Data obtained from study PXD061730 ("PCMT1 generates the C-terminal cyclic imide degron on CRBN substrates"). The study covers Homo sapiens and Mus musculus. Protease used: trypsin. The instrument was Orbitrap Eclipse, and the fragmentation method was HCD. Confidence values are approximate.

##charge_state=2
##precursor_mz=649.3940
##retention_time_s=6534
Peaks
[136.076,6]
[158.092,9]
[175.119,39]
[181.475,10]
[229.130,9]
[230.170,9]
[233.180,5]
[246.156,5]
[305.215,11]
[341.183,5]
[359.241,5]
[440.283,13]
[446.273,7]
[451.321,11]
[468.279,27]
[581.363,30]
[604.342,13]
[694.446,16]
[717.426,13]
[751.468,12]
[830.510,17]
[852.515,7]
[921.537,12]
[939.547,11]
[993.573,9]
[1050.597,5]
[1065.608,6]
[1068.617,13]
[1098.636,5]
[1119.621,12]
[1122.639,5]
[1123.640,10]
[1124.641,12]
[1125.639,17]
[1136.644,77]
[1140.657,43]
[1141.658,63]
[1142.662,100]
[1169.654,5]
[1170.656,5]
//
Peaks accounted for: 175.119 y1, 246.156 y2, 359.241 y3, 446.273 y4, 604.342 y6, 717.426 y7, 830.510 y8, 468.279 b1, 581.363 b2, 694.446 b3, 751.468 b4, 852.515 b5, 939.547 b6, 158.092 y1-NH3, 229.130 y2-NH3, 921.537 b6-H2O, 440.283 a1, 136.076 Y immonium, 305.215 tag ion
Interpretation: [TMTpro]-YLLGTSLAR (prob. 99%)
Intensity explained: 38%; Bond coverage: 8 of 8; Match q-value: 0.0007; Stretches of unproven order: none